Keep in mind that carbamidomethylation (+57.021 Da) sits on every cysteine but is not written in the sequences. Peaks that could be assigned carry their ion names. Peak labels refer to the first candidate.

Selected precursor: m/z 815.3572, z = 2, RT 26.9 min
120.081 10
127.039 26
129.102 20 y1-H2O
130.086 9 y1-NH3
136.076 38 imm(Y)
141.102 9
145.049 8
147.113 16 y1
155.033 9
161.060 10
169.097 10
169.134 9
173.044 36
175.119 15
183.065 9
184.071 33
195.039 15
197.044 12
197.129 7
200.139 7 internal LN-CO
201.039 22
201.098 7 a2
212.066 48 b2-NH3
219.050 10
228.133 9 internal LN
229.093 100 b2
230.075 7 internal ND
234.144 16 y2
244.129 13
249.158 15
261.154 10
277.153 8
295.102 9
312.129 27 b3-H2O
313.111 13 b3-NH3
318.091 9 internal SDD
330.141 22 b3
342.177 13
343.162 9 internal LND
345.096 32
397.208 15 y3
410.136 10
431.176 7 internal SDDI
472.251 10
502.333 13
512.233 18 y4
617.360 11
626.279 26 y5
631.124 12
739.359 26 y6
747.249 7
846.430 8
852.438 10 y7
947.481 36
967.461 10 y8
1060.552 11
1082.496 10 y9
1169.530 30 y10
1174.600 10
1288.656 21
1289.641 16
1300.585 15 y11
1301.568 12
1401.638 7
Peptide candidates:
#1 NNTMSDDILNDYSK (99%)
Mods: none; Calculated monoisotopic mass: 1628.6988 Da; Precursor error: +0.6 ppm; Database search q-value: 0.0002; From protein: Erythrocyte membrane-associated antigen (PF3D7_0703500, Q8IC35); Position in protein: 1738-1751; Species: Plasmodium falciparum

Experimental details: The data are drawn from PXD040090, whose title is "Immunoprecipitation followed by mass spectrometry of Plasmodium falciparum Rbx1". Material from Plasmodium falciparum 3D7 was analysed. Interaction partners of the Plasmodium falciparum RING-box protein Rbx1 were identified by Myc-Trap immunoprecipitation from parasites episomally expressing myc-tagged PfRbx1. Wild type D10 parasites processed the same way served as the control, with three experiments each. The sample: treatment: Myc-Trap immunoprecipitation; extract: anti-Myc immunoprecipitate eluate. Digested with trypsin. How were the spectra acquired? On Q Exactive HF, using HCD.